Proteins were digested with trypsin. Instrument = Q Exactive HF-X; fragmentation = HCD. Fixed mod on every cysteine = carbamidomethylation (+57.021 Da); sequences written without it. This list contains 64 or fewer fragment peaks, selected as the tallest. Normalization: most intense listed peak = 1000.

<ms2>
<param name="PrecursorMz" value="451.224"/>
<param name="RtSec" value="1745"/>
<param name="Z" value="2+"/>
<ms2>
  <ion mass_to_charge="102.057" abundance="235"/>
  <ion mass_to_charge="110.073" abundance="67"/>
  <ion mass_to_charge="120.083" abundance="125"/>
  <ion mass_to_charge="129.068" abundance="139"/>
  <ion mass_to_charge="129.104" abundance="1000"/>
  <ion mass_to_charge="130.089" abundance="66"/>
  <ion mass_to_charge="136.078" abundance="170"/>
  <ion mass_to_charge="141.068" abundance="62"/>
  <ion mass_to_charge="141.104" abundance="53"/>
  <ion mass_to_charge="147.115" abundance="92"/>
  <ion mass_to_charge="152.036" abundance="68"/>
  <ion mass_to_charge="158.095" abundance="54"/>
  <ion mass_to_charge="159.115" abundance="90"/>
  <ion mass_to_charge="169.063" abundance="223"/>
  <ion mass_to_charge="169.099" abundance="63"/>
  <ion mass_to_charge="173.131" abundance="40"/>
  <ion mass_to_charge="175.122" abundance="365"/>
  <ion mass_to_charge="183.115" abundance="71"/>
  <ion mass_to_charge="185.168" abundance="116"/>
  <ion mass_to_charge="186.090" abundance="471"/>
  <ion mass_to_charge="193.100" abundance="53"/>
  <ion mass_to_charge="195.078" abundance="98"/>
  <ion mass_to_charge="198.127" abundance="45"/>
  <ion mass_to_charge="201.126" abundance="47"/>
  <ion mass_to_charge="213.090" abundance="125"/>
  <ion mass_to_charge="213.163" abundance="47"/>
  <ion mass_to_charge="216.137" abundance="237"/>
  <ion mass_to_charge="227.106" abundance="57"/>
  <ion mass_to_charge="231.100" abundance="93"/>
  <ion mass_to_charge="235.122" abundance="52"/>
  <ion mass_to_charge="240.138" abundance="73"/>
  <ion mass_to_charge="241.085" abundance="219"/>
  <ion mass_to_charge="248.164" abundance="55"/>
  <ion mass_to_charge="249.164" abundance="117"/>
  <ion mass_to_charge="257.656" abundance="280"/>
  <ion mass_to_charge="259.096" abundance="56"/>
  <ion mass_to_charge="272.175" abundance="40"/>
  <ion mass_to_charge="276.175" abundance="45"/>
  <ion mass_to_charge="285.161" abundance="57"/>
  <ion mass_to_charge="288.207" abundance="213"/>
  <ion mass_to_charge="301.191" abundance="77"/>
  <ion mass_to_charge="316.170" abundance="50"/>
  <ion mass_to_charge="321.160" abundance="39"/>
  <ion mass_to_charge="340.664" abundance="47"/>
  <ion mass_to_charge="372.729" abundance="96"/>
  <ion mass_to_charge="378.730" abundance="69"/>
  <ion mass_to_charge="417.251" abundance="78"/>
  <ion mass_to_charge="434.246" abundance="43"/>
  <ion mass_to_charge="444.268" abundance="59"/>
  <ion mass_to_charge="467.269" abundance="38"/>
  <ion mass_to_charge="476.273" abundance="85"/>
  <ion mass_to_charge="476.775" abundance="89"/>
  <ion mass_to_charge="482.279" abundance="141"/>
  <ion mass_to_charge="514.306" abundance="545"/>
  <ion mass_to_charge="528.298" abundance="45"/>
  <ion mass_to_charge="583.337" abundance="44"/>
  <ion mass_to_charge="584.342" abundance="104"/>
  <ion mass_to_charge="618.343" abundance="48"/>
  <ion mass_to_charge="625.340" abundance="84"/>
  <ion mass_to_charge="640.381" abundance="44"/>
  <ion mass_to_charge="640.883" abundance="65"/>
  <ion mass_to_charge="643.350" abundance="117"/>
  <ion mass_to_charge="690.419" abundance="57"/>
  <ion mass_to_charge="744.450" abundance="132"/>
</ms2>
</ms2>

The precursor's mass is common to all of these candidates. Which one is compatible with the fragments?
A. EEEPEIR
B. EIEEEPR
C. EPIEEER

A, which is EEEPEIR.

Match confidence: almost certain
Fragment assignments: 102.06 -> a1, 158.10 -> y1-NH3, 175.12 -> y1, 231.10 -> a2, 241.09 -> b2-H2O, 257.66 -> y4++, 259.10 -> b2, 288.21 -> y2, 417.25 -> y3, 514.31 -> y4, 625.34 -> y5-H2O, 643.35 -> y5